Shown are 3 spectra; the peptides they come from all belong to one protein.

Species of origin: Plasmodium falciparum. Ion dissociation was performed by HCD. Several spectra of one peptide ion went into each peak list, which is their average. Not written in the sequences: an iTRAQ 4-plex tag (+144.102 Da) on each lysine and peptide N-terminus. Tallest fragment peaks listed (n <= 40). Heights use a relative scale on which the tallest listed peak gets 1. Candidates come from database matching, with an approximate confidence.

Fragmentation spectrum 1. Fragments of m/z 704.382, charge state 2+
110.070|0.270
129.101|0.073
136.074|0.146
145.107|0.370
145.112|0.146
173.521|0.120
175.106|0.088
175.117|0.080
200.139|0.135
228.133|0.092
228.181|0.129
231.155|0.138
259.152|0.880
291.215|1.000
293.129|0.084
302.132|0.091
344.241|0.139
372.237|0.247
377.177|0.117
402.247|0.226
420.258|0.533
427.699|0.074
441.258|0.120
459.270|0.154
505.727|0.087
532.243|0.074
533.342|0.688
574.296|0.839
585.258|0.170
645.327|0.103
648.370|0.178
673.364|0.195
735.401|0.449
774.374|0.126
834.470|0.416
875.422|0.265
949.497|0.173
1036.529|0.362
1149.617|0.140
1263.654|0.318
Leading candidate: NISDVSDIEK - almost certain
Fragment ions: 145.112 tag ion, 231.155 a1, 259.152 b1, 291.215 y1, 302.132 int(SDV), 344.241 a2, 372.237 b2, 402.247 y2-18, 420.258 y2, 441.258 b3-18, 459.270 b3, 533.342 y3, 574.296 b4, 648.370 y4, 673.364 b5, 735.401 y5, 834.470 y6, 875.422 b7, 949.497 y7, 1036.529 y8, 1149.617 y9

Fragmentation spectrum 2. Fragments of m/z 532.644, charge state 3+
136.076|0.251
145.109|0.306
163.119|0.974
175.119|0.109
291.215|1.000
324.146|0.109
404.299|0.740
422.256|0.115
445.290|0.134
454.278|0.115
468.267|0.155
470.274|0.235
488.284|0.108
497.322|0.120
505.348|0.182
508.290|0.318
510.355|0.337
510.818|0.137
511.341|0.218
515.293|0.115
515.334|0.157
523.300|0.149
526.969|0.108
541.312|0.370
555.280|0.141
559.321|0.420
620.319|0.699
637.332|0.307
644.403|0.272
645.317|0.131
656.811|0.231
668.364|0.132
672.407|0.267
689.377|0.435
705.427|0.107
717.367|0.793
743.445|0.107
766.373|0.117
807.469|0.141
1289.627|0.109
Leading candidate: RVIMYQQELK - almost certain
Fragment ions: 136.076 immonium Y, 145.109 tag ion, 291.215 y1, 404.299 y2, 468.267 b6(2+), 515.334 y3-18, 526.969 p-17(3+), 644.403 b4, 807.469 b5

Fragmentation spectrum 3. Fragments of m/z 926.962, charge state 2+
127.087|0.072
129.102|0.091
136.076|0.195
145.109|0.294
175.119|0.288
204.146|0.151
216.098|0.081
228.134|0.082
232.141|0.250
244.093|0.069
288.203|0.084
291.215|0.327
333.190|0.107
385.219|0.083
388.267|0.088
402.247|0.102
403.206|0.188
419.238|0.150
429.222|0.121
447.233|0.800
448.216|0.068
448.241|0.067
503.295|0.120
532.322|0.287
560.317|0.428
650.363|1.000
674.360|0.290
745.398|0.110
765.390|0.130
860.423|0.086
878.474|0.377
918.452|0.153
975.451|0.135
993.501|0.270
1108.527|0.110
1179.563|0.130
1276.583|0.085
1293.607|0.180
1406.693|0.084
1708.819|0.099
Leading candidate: STNLNADDIDFTNLR - almost certain
Fragment ions: 145.109 tag ion, 175.119 y1, 204.146 a1, 216.098 int(TN), 228.134 int(NL), 232.141 b1, 288.203 y2, 333.190 b2, 385.219 y3-17, 402.247 y3, 419.238 a3, 429.222 b3-18, 447.233 b3, 448.241 b3 13C, 503.295 y4, 532.322 a4, 560.317 b4, 650.363 y5, 674.360 b5, 745.398 b6, 765.390 y6, 860.423 b7, 878.474 y7, 918.452 p-17(2+), 975.451 b8, 993.501 y8, 1108.527 y9, 1179.563 y10, 1276.583 y11-17, 1293.607 y11, 1406.693 y12

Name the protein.
Uncharacterized protein PF3D7_1120000 (PF11_0207, Q8IIG7).

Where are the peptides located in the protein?
STNLNADDIDFTNLR (109-123), RVIMYQQELK (700-709), NISDVSDIEK (1045-1054).

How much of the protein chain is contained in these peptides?
35 out of 1070 residues (3%).